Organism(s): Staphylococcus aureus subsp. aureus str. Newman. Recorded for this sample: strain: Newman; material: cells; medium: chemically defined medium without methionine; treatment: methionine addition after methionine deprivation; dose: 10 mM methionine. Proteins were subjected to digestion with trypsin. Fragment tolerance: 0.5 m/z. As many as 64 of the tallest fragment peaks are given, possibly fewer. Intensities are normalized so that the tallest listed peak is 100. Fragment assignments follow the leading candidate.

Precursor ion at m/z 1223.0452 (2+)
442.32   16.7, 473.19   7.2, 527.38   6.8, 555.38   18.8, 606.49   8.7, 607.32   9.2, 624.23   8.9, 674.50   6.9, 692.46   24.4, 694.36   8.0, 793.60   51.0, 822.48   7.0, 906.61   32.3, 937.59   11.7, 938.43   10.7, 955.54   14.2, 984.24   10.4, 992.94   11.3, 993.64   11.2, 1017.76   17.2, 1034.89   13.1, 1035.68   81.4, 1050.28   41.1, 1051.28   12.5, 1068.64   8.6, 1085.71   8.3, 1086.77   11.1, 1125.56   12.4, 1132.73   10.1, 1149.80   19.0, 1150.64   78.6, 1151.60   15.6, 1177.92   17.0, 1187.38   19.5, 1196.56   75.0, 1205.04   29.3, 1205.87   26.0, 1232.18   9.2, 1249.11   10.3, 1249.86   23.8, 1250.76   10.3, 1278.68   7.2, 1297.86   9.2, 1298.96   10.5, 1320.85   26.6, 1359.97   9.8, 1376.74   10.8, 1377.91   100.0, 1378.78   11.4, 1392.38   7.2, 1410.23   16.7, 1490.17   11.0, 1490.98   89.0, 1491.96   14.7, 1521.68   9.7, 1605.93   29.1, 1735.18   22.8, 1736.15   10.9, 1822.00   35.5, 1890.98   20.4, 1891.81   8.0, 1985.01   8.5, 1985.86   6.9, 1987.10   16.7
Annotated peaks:
442.32,y3
555.38,y4
692.46,y5
793.60,y6
906.61,y7
1035.68,y8
1150.64,y9
1249.86,y10
1320.85,y11
1377.91,y12
1490.98,y13
1605.93,y14
1822.00,y16
1985.01,y17
1050.28,y18^2+
624.23,b4
955.54,b7
1068.64,b8
1125.56,b9
1196.56,b10
1890.98,b16
674.50,y5-18
1132.73,y9-18
984.24,y17-18^2+
607.32,b4-17
694.36,b5-17
822.48,b6-18
1278.68,b11-17
1521.68,b13-18
1151.60,y9 M+1
1250.76,y10 M+1
1378.78,y12 M+1
1491.96,y13 M+1
1891.81,b16 M+1
1985.86,y17 M+1
Top candidate: C(cam)WNYSEDLGAVDELTHLC(cam)PR(+10) (99%)
Chemical formula: C98[13C]6H155N25[15N]4O35S2 | Theoretical neutral mass: 2444.0764 Da | Error: -0.2 ppm | Matched intensity: 71% | Cleavages seen: 15 of 19